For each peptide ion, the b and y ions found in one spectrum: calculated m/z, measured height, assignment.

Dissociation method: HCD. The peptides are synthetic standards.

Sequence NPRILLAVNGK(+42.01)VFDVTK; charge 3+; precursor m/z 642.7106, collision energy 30
147.113, 18 <y1>; 248.160, 14 <y2>; 297.690, 5 <b5 2+>; 347.229, 9 <y3>; 354.232, 8 <b6 2+>; 368.204, 3 <b3>; 389.750, 23 <b7 2+>; 439.753, 3 <y7 2+>; 462.256, 16 <y4>; 481.288, 4 <b4>;
524.817, 3 <b10 2+>; 525.285, 4 <y9 2+>; 594.372, 29 <b5>; 609.324, 46 <y5>; 610.338, 12 <y11 2+>; 707.456, 34 <b6>; 708.393, 62 <y6>; 778.493, 100 <b7>; 877.562, 41 <b8>; 906.541, 2 <y16 2+>;
935.520, 36 <y8>; 991.605, 13 <b9>; 1048.626, 19 <b10>; 1049.563, 41 <y9>; 1148.631, 3 <y10>; 1218.732, 3 <b11>

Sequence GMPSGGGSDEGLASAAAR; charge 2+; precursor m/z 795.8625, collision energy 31
175.119, 4 <y1>; 189.069, 2 <b2>; 246.156, 3 <y2>; 317.193, 4 <y3>; 388.230, 4 <y4>; 475.262, 8 <y5>; 546.299, 15 <y6>; 609.789, 2 <y14 2+>; 653.305, 4 <y15 2+>; 659.383, 4 <y7>;
701.831, 100 <y16 2+>; 716.405, 17 <y8>; 767.352, 2 <y17 2+>; 845.448, 15 <y9>; 960.474, 8 <y10>; 1047.506, 8 <y11>; 1104.528, 8 <y12>; 1161.549, 11 <y13>; 1218.571, 21 <y14>; 1305.603, 20 <y15>;
1402.656, 8 <y16>

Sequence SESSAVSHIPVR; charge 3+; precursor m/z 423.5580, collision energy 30
175.119, 18 <y1>; 186.124, 1 <y3 2+>; 217.082, 49 <b2>; 274.187, 3 <y2>; 304.114, 3 <b3>; 311.195, 17 <y5 2+>; 354.711, 35 <y6 2+>; 371.240, 100 <y3>; 404.245, 17 <y7 2+>; 439.764, 19 <y8 2+>;
483.280, 22 <y9 2+>; 484.324, 37 <y4>; 526.796, 48 <y10 2+>; 591.317, 1 <y11 2+>; 621.383, 31 <y5>; 708.415, 91 <y6>; 807.484, 22 <y7>; 878.521, 12 <y8>; 965.553, 1 <y9>

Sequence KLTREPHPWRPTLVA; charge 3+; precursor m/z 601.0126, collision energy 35
189.123, 28 <y2>; 242.186, 6 <b2>; 314.692, 3 <b5 2+>; 343.234, 2 <b3>; 363.219, 5 <b6 2+>; 431.748, 59 <b7 2+>; 470.274, 11 <y8 2+>; 480.275, 5 <b8 2+>; 499.335, 19 <b4>; 538.804, 4 <y9 2+>;
573.314, 3 <b9 2+>; 587.330, 8 <y10 2+>; 628.378, 51 <b5>; 651.365, 8 <b10 2+>; 656.409, 9 <y6>; 725.430, 10 <b6>; 729.902, 3 <y12 2+>; 750.415, 13 <b12 2+>; 780.426, 18 <y13 2+>; 806.957, 24 <b13 2+>;
836.968, 20 <y14 2+>; 842.488, 28 <y7>; 856.491, 3 <b14 2+>; 862.489, 46 <b7>; 939.541, 100 <y8>; 1076.600, 2 <y9>; 1173.653, 2 <y10>

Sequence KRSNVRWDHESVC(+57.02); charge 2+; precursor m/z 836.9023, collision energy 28
521.781, 33 <b8 2+>; 631.250, 100 <y5>; 654.831, 33 <b10 2+>; 747.882, 50 <b12 2+>; 1042.554, 83 <b8>

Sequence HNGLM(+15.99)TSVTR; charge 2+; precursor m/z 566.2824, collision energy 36
175.119, 29 <y1>; 252.109, 100 <b2>; 276.167, 8 <y2>; 309.131, 15 <b3>; 375.235, 6 <y3>; 422.215, 11 <b4>; 462.267, 23 <y4>; 563.315, 29 <y5>; 569.250, 3 <b5>; 710.350, 16 <y6>;
757.330, 2 <b7>; 823.434, 3 <y7>; 880.456, 35 <y8>; 994.499, 42 <y9>

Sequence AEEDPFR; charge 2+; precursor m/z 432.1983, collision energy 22
175.119, 5 <y1>; 201.087, 55 <b2>; 267.637, 1 <y4 2+>; 322.187, 2 <y2>; 330.130, 5 <b3>; 396.680, 3 <y6 2+>; 419.240, 51 <y3>; 445.157, 4 <b4>; 534.267, 24 <y4>; 663.310, 100 <y5>;
792.352, 7 <y6>

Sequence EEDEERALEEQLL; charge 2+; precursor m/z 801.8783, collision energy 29
132.102, 16 <y1>; 245.186, 53 <y2>; 259.092, 31 <b2>; 373.245, 7 <y3>; 374.119, 6 <b3>; 430.175, 2 <b7 2+>; 486.717, 4 <b8 2+>; 502.287, 2 <y4>; 503.162, 2 <b4>; 551.238, 12 <b9 2+>;
615.760, 25 <b10 2+>; 631.330, 2 <y5>; 632.205, 2 <b5>; 679.789, 21 <b11 2+>; 736.331, 14 <b12 2+>; 788.306, 13 <b6>; 859.343, 14 <b7>; 971.552, 4 <y8>; 972.427, 53 <b8>; 1101.469, 61 <b9>;
1230.512, 67 <b10>; 1344.664, 9 <y11>; 1358.571, 100 <b11>; 1471.655, 7 <b12>

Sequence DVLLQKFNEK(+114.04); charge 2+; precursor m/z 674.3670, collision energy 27
215.103, 83 <b2>; 261.156, 44 <y1>; 328.187, 100 <b3>; 390.198, 13 <y2>; 441.271, 24 <b4>; 454.235, 3 <y6 2+>; 504.241, 14 <y3>; 510.777, 16 <y7 2+>; 567.319, 54 <y8 2+>; 569.329, 6 <b5>;
616.854, 4 <y9 2+>; 651.310, 16 <y4>; 697.424, 2 <b6>; 779.405, 43 <y5>; 844.493, 12 <b7>; 907.463, 69 <y6>; 958.536, 12 <b8>; 1020.547, 71 <y7>; 1087.578, 20 <b9>; 1133.631, 25 <y8>